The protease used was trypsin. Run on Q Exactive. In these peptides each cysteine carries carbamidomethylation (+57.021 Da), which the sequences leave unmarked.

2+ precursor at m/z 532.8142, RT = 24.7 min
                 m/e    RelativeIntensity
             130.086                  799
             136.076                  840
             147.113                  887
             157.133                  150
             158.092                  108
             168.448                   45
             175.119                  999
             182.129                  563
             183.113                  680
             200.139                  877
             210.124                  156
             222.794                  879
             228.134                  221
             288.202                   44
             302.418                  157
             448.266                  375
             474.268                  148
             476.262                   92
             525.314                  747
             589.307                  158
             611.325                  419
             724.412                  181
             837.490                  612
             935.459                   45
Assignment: QVLLHQQAK (90%)
Molecular formula: C47H81N15O13
Theoretical neutral mass: 1063.6138 Da
Matched intensity: 42%
Neutral mass: 1063.614 Da
Residues whose order the peaks leave open: Q1-V2, Q6-A8
Annotation: 130.09 [y1-NH3], 147.11 [y1], 200.14 [a2], 210.12 [b2-H2O], 228.13 [b2], 474.27 [y4], 611.33 [y5], 724.41 [y6], 837.49 [y7]